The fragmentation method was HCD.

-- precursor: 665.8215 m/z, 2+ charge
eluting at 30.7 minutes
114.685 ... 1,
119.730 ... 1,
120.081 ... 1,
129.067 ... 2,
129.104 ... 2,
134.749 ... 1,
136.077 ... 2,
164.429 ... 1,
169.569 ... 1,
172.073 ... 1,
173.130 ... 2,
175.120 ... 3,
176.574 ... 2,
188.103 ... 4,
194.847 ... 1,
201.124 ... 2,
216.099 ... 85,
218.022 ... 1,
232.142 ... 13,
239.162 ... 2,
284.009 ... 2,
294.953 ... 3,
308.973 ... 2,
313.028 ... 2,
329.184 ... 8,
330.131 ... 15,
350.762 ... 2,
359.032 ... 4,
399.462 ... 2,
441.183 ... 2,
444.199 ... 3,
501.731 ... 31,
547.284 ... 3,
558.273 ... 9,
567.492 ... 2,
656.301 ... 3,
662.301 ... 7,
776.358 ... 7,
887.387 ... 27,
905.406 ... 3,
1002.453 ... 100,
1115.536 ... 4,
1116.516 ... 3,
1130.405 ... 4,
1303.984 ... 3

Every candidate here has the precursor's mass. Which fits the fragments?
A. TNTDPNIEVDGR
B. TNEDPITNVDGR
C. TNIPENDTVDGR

(C)
Counting the matched b and y ions gives 5 for A, 5 for B and 11 for C.

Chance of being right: 99%
Identified fragments: int TV-CO at 173.130, y1 at 175.120, a2 at 188.103, int TV at 201.124, b2 at 216.099, y2 at 232.142, b3 at 329.184, y8-H2O 2+ at 444.199, y9 2+ at 501.731, y5 at 547.284, y10 2+ at 558.273, y7 at 776.358, y8-H2O at 887.387, y8 at 905.406, y9 at 1002.453, y10 at 1115.536